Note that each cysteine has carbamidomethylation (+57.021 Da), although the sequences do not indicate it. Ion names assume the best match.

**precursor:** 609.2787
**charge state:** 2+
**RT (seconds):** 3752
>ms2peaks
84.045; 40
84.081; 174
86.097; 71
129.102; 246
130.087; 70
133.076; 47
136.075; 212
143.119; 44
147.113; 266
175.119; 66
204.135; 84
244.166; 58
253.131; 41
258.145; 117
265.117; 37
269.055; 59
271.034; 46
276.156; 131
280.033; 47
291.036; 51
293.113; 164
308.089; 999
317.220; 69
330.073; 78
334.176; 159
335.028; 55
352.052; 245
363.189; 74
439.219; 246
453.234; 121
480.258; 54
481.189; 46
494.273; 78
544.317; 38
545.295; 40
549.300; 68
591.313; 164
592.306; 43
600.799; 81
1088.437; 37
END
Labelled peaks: 147.113 is y1 +K | 276.156 is y2 +E | 439.219 is y3 +Y | 129.102 is y1-H2O | 130.087 is y1-NH3 | 258.145 is y2-H2O | 84.045 is immonium E-H2O | 84.081 is immonium K-NH3 | 136.075 is immonium Y
Interpretation: KNNSSM(+15.99)TYEK, probability 0.90
Molecular formula: C49H80N14O20S
Calculated monoisotopic mass: 1216.5394 Da
Share of listed intensity explained: 32%
Bond coverage: 3 of 9
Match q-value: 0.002
Source protein: ETS homologous factor isoform X1 (ehf, A0AC58IVR5)
Protein positions: 255-264

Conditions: Taxon: Danio rerio. Conditions of this sample: material: whole brain homogenate. Protease: trypsin. Measured on Q Exactive.